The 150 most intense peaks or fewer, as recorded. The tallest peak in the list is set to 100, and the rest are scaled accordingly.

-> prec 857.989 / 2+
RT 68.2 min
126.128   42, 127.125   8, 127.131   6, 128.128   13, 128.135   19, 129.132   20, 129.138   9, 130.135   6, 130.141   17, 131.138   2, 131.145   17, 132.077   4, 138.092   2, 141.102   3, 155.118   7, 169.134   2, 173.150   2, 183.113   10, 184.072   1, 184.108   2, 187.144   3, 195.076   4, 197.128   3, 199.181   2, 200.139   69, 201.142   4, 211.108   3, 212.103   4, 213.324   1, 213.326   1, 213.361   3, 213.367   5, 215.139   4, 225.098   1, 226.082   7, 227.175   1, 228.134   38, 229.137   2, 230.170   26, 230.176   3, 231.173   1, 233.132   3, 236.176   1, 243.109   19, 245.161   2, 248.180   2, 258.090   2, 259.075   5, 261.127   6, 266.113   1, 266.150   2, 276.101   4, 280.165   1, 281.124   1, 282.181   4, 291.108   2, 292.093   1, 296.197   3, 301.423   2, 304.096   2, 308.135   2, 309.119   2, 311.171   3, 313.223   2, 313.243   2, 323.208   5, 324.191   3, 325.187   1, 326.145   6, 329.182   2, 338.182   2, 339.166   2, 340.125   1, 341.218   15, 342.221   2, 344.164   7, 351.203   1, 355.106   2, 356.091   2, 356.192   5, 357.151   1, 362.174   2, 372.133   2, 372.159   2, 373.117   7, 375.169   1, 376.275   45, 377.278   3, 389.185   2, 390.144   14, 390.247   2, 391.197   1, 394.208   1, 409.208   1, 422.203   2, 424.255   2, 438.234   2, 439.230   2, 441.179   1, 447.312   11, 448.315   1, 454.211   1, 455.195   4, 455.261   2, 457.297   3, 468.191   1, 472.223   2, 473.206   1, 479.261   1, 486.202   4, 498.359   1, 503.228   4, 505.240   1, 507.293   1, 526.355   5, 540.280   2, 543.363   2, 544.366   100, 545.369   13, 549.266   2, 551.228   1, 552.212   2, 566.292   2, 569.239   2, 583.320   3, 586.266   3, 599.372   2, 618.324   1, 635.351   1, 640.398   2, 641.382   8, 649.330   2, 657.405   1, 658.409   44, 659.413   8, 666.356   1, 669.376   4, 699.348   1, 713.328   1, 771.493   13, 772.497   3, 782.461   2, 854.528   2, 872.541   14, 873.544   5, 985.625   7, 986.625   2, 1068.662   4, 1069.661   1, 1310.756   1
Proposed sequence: NLINQM[+15.9949]LTINPAK[+229.1629]
Probability: 99%
Modifications: oxidation on M6 and a TMT 6/10/11-plex tag on K13
Matched intensity: 80%
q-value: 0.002
Peak assignments: y3 at 544.37; a2 at 200.14; y1 at 376.28; y4 at 658.41; tag reporter at 126.13; b2 at 228.13; tag ion at 230.17; tag reporter at 129.13; tag reporter at 128.14; internal NQ at 243.11; tag reporter at 130.14; tag reporter at 131.15; b3 at 341.22; y6 at 872.54; internal NQM[+15.9949] at 390.14; y3 iso1 at 545.37; tag reporter at 128.13; y5 at 771.49; y2 at 447.31; tag reporter at 129.14; y4-NH3 at 641.38; y4 iso1 at 659.41; tag reporter at 127.13; y7 at 985.63; internal M[+15.9949]LT-H2O at 344.16; tag reporter at 130.14; tag reporter at 127.13; internal M[+15.9949]L at 261.13; y3-H2O at 526.36; b3-H2O at 323.21; y6 iso1 at 873.54; internal INQ at 356.19; internal LT at 215.14; internal QM[+15.9949] at 276.10; y8-CH4SO at 1068.66; internal INQM[+15.9949] at 503.23; a2 iso1 at 201.14; internal NP at 212.10; internal LT-H2O at 197.13; b3-NH3 at 324.19; internal LT-CO at 187.14; y5 iso1 at 772.50; internal M[+15.9949]L-CO at 233.13; y1 iso1 at 377.28; b2-NH3 at 211.11; b5 at 583.32; internal TIN-H2O at 311.17; b4 at 455.26; b2 iso1 at 229.14; b5-NH3 at 566.29; internal LI-CO at 199.18; internal TIN at 329.18; y7 iso1 at 986.63; internal M[+15.9949]LT at 362.17; y4-H2O at 640.40; y6-H2O at 854.53; internal QM[+15.9949]L at 389.19; internal NP-CO at 184.11; tag reporter at 131.14; b3 iso1 at 342.22; a3 at 313.22; b4-NH3 at 438.23; b6-NH3 at 713.33; internal LI at 227.18; y8-CH4SO iso1 at 1069.66; internal INP at 325.19; y2 iso1 at 448.32; tag ion iso1 at 231.17; y10-CH4SO at 1310.76; b6-CH4SO at 666.36

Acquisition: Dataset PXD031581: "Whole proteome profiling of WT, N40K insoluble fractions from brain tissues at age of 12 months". Organism of origin: Mus musculus. Sample conditions: run type: fraction series; material: hippocampus; time: 12 months of age; extract: RIPA-insoluble fraction (8 M urea, 2% SDS); tmt mix: wild type and N40K transgenic; fraction: 25. The peptides come from proteins digested with trypsin. Spectra from Q Exactive HF, fragmentation method HCD.